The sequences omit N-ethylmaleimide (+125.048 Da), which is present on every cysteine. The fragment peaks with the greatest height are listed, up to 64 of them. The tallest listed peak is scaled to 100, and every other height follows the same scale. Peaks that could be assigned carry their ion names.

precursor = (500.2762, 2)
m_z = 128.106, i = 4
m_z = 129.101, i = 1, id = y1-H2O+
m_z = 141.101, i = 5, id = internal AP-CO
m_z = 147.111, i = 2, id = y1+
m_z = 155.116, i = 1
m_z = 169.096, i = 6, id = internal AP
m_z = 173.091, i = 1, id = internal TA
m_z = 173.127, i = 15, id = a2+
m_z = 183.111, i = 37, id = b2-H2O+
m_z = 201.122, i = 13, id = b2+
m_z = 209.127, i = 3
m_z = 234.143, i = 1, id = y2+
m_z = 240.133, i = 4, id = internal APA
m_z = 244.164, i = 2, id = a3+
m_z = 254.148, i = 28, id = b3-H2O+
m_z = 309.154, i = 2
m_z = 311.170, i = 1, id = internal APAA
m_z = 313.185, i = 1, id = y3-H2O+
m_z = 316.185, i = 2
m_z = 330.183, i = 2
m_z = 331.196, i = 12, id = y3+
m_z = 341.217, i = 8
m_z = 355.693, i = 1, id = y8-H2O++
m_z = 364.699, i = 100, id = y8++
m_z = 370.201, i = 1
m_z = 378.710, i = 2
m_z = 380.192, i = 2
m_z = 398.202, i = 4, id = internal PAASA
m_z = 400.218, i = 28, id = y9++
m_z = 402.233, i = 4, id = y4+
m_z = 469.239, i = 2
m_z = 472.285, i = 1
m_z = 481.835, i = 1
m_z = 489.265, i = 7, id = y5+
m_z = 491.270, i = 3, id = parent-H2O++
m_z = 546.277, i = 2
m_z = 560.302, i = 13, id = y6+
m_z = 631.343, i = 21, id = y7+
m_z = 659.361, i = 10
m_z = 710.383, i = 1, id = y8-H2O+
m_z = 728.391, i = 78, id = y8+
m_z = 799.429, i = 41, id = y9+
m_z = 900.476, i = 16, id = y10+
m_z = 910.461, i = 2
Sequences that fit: {"VTAPAASAPSK": "very strong"}
Mods: none
Formula: C43H74N12O15
Explained intensity: 91%
Cleavages seen: 10 of 10
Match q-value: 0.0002
Measured neutral mass: 998.538 Da

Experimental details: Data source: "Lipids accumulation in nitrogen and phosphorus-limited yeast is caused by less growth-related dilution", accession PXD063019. The study's record names Yarrowia lipolytica and Rhodotorula toruloides. Experimental condition: strain: IFO0880; material: cells; method: label-free data-dependent acquisition, Orbitrap Fusion Lumos. Peptides were generated by digestion with trypsin. Fragmentation: HCD.